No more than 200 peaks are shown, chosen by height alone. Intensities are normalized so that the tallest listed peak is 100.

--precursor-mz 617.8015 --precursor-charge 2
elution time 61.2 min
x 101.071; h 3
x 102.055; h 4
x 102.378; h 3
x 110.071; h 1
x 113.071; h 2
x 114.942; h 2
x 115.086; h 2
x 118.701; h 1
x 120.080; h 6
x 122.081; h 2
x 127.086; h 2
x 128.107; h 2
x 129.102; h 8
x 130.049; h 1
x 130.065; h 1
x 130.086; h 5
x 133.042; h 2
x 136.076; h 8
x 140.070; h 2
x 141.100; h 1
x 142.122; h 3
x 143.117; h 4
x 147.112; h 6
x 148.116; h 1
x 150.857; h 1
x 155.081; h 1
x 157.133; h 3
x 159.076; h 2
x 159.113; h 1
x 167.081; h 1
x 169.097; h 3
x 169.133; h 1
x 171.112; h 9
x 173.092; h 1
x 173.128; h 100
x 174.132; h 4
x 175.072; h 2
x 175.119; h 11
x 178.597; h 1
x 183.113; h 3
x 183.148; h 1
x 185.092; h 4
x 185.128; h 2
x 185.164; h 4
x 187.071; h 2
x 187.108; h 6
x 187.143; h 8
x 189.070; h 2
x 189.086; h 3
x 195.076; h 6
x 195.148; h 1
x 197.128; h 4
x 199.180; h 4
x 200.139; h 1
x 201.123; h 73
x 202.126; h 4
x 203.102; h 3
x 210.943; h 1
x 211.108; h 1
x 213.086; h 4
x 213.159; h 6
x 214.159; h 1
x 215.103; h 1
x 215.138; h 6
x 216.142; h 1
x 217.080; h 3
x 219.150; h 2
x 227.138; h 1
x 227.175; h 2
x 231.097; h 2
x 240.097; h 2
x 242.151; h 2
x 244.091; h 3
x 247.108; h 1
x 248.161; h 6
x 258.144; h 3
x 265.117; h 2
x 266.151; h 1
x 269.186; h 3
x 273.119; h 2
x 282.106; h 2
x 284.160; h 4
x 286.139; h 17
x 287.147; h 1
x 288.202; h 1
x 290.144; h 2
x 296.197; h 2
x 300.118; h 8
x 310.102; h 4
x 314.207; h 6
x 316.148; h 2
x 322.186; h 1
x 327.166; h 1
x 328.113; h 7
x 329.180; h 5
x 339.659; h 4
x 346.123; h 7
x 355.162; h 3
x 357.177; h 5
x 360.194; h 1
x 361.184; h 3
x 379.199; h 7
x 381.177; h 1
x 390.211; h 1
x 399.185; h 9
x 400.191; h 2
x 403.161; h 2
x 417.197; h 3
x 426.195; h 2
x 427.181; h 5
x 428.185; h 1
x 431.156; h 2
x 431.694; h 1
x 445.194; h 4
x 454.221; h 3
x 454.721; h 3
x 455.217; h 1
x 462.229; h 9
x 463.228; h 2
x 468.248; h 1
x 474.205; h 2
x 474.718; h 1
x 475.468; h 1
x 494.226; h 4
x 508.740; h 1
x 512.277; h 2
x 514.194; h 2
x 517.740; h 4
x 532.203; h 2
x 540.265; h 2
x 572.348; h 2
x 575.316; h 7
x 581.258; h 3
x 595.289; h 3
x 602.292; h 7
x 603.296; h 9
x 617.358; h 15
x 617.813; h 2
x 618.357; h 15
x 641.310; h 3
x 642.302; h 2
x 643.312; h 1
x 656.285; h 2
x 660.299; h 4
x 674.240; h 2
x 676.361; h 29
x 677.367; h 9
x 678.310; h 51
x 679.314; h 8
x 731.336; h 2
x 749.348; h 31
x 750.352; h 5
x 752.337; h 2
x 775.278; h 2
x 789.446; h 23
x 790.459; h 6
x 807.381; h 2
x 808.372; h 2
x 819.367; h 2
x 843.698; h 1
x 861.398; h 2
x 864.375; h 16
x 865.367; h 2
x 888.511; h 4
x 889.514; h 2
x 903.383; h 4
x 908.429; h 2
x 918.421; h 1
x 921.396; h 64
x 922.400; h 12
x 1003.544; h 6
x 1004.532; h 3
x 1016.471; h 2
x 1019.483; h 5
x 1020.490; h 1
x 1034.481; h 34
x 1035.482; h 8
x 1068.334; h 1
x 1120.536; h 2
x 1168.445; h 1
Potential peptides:
- SLLGDAPSDMTK - 99%
Modified residues: none
Calculated mass: 1233.5911 Da
Backbone bonds with an ion: 10 of 11
Species: Marchantia polymorpha
Order not fixed by the main ion series: S1-L2
Ion assignments:
y1-H2O 129.102
y1-NH3 130.086
int. AP-CO 141.100
int. LG-CO 143.117
y1 147.112
y1 iso1 148.116
int. DA-CO 159.076
int. PS-H2O 167.081
int. AP 169.097
int. LG 171.112
a2 173.128
a2 iso1 174.132
b2-H2O 183.113
int. PS 185.092
int. DA 187.071
int. LL-CO 199.180
b2 201.123
b2 iso1 202.126
int. LL 227.175
int. GDA 244.091
y2 248.161
int. PSD-H2O 282.106
int. LGD 286.139
b3-H2O 296.197
int. PSD 300.118
b3 314.207
y6(2+) 339.659
int. LGDA 357.177
y3 379.199
int. PSDM 431.156
b5-H2O 468.248
y4 494.226
y10-H2O(2+) 508.740
y10(2+) 517.740
int. PSDMT 532.203
y5 581.258
y6-H2O 660.299
y6 678.310
y6 iso1 679.314
y7-H2O 731.336
y7 749.348
y7 iso1 750.352
y8 864.375
y9-H2O 903.383
y9 921.396
y9 iso1 922.400
y10-H2O 1016.471
y10 1034.481
y10 iso1 1035.482

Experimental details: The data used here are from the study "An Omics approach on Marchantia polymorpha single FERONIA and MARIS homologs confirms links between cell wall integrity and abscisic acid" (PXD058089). The sample derives from Marchantia polymorpha. Recorded for this sample: run type: fraction series; material: thallus with rhizoids; pooled conditions: Tak-1, Tak-2, Mpfer-1, Mpmri-1; extract: strong cation exchange fractionation; fraction: SCX fraction 5. Proteolytic enzyme: trypsin. The measurements used Q Exactive Plus as the mass spectrometer and HCD for fragmentation.